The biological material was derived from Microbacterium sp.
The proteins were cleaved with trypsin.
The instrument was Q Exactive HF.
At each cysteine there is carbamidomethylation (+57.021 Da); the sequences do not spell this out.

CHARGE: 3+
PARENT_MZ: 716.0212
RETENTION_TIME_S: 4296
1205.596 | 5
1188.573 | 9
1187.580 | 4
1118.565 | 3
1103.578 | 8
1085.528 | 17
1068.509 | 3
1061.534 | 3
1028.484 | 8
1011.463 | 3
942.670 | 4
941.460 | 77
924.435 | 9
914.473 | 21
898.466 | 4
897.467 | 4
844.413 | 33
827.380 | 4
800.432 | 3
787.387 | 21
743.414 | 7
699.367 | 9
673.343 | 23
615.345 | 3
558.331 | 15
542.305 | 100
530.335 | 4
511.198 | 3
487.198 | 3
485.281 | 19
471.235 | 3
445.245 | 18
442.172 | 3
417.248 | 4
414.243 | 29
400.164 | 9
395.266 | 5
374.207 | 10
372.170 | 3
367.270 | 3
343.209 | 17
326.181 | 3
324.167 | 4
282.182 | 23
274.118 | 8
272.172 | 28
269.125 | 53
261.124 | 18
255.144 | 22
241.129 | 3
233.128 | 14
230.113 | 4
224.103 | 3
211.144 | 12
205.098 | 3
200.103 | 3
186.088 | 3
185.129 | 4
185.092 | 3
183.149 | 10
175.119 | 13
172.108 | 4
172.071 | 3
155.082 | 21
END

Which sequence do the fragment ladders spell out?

Converting the precursor at m/z 716.0212 (3+) to neutral mass gives 2145.042 Da.

Reading from the C-terminal end, the y series starts at water plus a proton (19.018):
y1 175.119: +156.101 = R
y2 272.172: +97.053 = P
y3 343.209: +71.037 = A
y4 414.243: +71.034 = A
y5 485.281: +71.038 = A
y6 542.305: +57.024 = G
y7 673.343: +131.038 = M
y8 787.387: +114.044 = N
y9 844.413: +57.026 = G
y10 941.460: +97.047 = P
Delta mass, final y ion to intact peptide (MH+): 1204.59 = a gap, left open

Take a proton (1.007) as the start and read the b series from the N-terminus:
b2 261.124: +260.117 = a gap, perhaps L/I + M(+15.99), or P + Y
b3 374.207: +113.083 = L/I
b4 445.245: +71.038 = A
b5 558.331: +113.086 = L/I
b6 615.345: +57.014 = G
b7 743.414: +128.069 = Q
b8 800.432: +57.018 = G
b9 914.473: +114.041 = N
b10 1061.534: +147.061 = F
b11 1118.565: +57.031 = G
b12 1205.596: +87.031 = S

Together the steps give (260.117 Da)LALGQGNFGSPGNMGAAAPR, with each open stretch written as its mass. Read L as L or I.

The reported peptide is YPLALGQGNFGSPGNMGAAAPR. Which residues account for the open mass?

260.117: YP, 260.116 by calculation
The peptide's calculated mass is 2145.043 Da.

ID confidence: very high
Annotation:
175.119: y1
272.172: y2
343.209: y3
172.108: y3 2+
414.243: y4
485.281: y5
542.305: y6
673.343: y7
787.387: y8
844.413: y9
941.460: y10
471.235: y10 2+
261.124: b2
374.207: b3
445.245: b4
558.331: b5
615.345: b6
743.414: b7
800.432: b8
914.473: b9
1061.534: b10
1118.565: b11
1205.596: b12
255.144: y2-NH3
326.181: y3-NH3
827.380: y9-NH3
924.435: y10-NH3
1011.463: y11-NH3
1187.580: b12-H2O
1188.573: b12-NH3
233.128: a2
417.248: a4
530.335: a5
155.082: internal-PG
172.071: internal-GN
183.149: internal-PL-CO
185.092: internal-SP
185.129: internal-LA
186.088: internal-GQ
200.103: internal-GAA
205.098: internal-FG
211.144: internal-PL
269.125: internal-PGN
282.182: internal-PLA
395.266: internal-PLAL
400.164: internal-PGNM